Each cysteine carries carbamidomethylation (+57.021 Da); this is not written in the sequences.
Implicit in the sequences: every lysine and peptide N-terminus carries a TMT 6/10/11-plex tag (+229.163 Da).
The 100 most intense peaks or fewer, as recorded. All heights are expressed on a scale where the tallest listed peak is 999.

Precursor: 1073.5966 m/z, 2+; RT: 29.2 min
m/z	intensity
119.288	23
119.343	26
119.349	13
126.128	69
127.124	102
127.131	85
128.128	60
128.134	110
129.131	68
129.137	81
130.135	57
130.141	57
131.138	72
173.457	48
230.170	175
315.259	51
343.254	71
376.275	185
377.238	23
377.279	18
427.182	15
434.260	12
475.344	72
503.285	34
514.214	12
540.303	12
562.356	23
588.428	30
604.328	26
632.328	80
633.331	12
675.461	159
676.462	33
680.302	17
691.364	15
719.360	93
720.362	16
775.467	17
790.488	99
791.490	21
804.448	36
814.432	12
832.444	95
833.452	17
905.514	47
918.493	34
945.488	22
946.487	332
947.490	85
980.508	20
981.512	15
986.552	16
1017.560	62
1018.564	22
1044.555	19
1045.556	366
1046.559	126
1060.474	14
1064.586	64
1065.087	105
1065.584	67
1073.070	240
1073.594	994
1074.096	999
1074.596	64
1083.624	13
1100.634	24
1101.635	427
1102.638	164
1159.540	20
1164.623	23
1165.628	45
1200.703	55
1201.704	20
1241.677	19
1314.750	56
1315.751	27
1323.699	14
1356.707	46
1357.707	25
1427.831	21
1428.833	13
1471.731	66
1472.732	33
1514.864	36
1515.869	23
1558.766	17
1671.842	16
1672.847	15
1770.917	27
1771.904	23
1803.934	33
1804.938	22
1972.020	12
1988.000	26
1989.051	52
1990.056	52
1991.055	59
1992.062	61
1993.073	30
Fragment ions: {"376.275": "y1", "475.344": "y2", "588.428": "y3", "675.461": "y4", "790.488": "y5", "905.514": "y6", "1101.635": "y8", "1200.703": "y9", "1314.750": "y10", "1427.831": "y11", "1514.864": "y12", "1803.934": "y14", "343.254": "b1", "503.285": "b2", "632.328": "b3", "719.360": "b4", "832.444": "b5", "946.487": "b6", "1045.556": "b7", "1241.677": "b9", "1356.707": "b10", "1471.731": "b11", "1558.766": "b12", "1671.842": "b13", "1770.917": "b14", "1083.624": "y8-H2O", "814.432": "b5-H2O", "315.259": "a1", "604.328": "a3", "691.364": "a4", "804.448": "a5", "918.493": "a6", "1017.560": "a7", "1064.586": "parent-H2O^2", "1065.087": "parent-NH3^2", "1073.594": "parent^2", "427.182": "int(PVDD)", "514.214": "int(PVDDS)", "230.170": "whole tag", "126.128": "reporter", "127.124": "reporter", "127.131": "reporter", "128.128": "reporter", "128.134": "reporter", "129.131": "reporter", "129.137": "reporter", "130.135": "reporter", "130.141": "reporter", "131.138": "reporter", "377.279": "y1 iso1", "633.331": "b3 iso1", "676.462": "y4 iso1", "720.362": "b4 iso1", "791.490": "y5 iso1", "833.452": "b5 iso1", "947.490": "b6 iso1", "1018.564": "a7 iso1", "1046.559": "b7 iso1", "1065.584": "parent-NH3^2 iso1", "1074.096": "parent^2 iso1", "1074.596": "parent^2 iso2", "1102.638": "y8 iso1", "1201.704": "y9 iso1", "1315.751": "y10 iso1", "1357.707": "b10 iso1", "1428.833": "y11 iso1", "1472.732": "b11 iso1", "1515.869": "y12 iso1", "1672.847": "b13 iso1", "1804.938": "y14 iso1"}
Call: ICESLNVPVDDSLVK [very high]
Calculated mass: 2145.1757 Da | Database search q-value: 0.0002 | Protein: EF-hand domain-containing protein 1 (EFHC1, Q5JVL4) | Residues: 602-616 | Residues the ladder does not order: P8-V9

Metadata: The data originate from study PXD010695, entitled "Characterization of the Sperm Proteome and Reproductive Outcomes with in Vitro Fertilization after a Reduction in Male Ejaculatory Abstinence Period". Sample: Homo sapiens. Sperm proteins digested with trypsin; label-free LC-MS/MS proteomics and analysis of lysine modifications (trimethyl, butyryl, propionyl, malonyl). Sample conditions: material: sperm from semen; clinical group: normal. The proteins were cleaved with trypsin. Fragment spectra were generated by HCD and measured on Orbitrap Fusion.